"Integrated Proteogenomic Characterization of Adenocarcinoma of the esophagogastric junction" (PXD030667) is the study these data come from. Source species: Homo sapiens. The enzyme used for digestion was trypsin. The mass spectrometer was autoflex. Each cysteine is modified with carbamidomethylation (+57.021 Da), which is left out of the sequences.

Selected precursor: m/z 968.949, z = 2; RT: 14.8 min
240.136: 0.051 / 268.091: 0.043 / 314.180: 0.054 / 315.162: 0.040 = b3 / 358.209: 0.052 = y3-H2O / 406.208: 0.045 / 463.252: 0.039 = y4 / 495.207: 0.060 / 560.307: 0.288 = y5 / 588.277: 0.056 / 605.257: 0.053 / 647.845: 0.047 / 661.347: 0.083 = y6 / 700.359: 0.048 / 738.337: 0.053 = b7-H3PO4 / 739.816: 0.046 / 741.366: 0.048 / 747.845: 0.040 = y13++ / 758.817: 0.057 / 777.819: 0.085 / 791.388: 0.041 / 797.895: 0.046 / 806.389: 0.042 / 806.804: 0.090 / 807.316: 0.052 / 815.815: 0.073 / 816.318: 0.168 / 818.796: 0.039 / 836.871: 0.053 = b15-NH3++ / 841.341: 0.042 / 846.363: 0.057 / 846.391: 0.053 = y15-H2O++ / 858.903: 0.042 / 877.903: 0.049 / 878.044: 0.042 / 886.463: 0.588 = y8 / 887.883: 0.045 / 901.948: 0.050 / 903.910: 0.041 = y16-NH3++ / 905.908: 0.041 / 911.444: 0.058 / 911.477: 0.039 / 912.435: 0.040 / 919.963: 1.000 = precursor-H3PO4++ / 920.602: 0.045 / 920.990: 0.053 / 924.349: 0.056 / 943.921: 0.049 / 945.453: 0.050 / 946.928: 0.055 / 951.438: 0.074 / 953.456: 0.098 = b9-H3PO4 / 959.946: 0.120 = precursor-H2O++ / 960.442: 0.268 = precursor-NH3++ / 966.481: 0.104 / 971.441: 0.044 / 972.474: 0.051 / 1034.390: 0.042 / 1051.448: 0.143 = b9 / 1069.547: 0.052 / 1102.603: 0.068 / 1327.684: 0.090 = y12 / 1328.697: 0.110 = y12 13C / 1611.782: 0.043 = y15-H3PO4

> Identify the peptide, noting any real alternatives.
LNSQS[Phospho]PESKPQTPSQTK - 0.95

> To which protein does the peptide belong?
Zinc finger MYM-type protein 3 (ZMYM3, Q14202), residues 770 to 786.

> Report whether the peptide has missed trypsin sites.
No missed cleavages.

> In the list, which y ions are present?
y4, y5, y6, y8, y12 and y13.